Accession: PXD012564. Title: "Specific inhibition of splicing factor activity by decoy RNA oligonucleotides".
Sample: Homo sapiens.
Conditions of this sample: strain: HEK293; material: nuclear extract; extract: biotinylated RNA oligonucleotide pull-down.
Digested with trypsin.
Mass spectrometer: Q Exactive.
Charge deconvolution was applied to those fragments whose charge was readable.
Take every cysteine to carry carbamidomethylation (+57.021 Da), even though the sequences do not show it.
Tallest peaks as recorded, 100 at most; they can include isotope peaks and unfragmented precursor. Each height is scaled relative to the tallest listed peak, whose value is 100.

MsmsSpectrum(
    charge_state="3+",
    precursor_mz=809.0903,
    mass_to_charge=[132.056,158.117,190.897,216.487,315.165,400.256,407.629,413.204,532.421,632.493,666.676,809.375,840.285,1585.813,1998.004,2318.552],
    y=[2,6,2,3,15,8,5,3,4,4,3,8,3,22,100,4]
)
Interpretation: LSNLPTVDPIAVCHELYNTIR
Conf.: toss-up
Could also be: none in contention
Observed mass: 2424.249 Da
Fragment annotation: 315.165: b3 | 413.204: internal PTVD | 1585.813: y13 | 1998.004: y17